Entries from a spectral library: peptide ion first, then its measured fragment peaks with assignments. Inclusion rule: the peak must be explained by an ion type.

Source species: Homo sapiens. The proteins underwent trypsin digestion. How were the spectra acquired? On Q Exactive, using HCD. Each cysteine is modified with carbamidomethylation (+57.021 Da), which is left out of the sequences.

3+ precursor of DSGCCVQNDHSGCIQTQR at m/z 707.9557
185.06	31	b(2)-H2O
190.06	5	GC-CO internal
203.07	22	b(2)
218.06	15	GC internal
225.10	14	HS internal
228.13	5	VQ internal
232.11	33	CV-CO internal
242.08	26	b(3)-H2O
253.09	10	DH internal
260.11	12	CV internal
286.15	6	y(2)-NH3
287.08	19	SGC-H2O internal
303.18	11	y(2)
305.09	10	SGC internal
321.07	11	CC internal
340.13	8	DHS internal
358.13	9	QND internal
378.09	8	GCC internal
388.17	6	CVQ internal
402.11	7	b(4)-H2O
404.23	20	y(3)
515.26	6	y(4)-NH3
532.28	27	y(4)
534.75	9	y(9)-H2O++
543.76	18	y(9)++
601.28	6	y(10)++
645.37	19	y(5)
658.29	14	y(11)++
713.32	21	y(12)-H2O++
713.82	45	y(12)-NH3++
722.33	10	y(12)++
771.86	16	y(13)++
805.41	13	y(6)
843.36	11	y(14)-NH3++
851.87	13	y(14)++
852.37	17	y(14)++ isotope
862.42	69	y(7)
932.43	10	y(8)-NH3
949.45	100	y(8)
1086.51	45	y(9)
1201.54	14	y(10)
1298.55	6	y(11)-NH3
1315.58	19	y(11)
1426.63	10	y(12)-NH3
1443.65	9	y(12)
Probability: 99%

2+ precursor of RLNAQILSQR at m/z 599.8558
253.17	12	b(2)-NH3
286.15	11	y(2)-NH3
455.27	10	b(4)
566.30	21	b(5)-NH3
583.34	32	b(5)
591.34	100	parent-NH3++
616.38	10	y(5)
668.43	26	a(6)
679.39	18	b(6)-NH3
696.42	31	b(6)
744.44	11	y(6)
781.50	21	a(7)
809.49	17	b(7)
896.53	15	b(8)
912.48	13	y(8)-NH3
929.52	28	y(8)
996.60	18	a(9)
1024.59	11	b(9)
1042.61	28	y(9)
Probability: 99%